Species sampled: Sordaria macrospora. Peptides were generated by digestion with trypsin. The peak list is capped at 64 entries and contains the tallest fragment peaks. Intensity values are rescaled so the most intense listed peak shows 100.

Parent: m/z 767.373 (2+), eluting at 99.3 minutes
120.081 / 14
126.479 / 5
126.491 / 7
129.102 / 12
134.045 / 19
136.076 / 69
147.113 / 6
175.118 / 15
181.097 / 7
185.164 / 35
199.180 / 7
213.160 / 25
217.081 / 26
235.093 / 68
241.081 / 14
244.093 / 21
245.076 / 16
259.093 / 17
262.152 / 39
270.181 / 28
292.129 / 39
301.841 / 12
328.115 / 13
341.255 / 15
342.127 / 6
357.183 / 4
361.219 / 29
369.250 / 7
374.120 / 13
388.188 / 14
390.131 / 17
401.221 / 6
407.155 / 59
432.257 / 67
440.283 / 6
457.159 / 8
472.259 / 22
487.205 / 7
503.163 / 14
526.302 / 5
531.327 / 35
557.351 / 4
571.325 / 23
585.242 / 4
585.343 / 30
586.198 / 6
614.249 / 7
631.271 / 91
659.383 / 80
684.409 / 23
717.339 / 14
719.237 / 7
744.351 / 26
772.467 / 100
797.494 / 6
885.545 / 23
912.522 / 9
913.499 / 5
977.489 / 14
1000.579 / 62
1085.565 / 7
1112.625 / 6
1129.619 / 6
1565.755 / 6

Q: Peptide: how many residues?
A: Its length is 14 residues.

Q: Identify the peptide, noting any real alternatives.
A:
- VLGVMALLDEEETD: confident, 99%

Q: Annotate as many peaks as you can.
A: 134.045 is y1, 185.164 is a2, 213.160 is b2, 217.081 is y2-H2O, 235.093 is y2, 270.181 is b3, 341.255 is a4, 369.250 is b4, 571.325 is b6, 684.409 is b7, 719.237 is y6-H2O, 797.494 is b8, 912.522 is b9